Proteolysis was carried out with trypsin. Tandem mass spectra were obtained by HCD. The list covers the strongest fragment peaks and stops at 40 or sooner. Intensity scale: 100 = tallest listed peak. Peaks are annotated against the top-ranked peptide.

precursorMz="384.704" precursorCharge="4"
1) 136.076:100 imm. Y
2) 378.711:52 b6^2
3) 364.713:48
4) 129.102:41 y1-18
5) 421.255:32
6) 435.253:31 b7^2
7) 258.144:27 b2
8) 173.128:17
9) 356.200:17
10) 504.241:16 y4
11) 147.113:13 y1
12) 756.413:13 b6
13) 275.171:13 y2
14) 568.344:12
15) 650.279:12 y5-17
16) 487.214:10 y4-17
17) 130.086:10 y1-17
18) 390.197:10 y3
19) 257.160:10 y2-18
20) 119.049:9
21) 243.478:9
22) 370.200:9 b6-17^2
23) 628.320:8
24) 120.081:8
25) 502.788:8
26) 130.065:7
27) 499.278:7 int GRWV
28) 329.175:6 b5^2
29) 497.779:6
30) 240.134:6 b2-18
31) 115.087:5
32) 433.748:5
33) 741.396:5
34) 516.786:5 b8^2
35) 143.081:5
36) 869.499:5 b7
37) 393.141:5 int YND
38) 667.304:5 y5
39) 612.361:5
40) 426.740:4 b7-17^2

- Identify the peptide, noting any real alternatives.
  KEGRWVIYNDQK
Match probability: 0.99

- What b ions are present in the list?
  b2, b5, b6, b7 and b8.

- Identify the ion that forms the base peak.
  m/z 136.076 represents imm. Y, namely the immonium ion of tyrosine.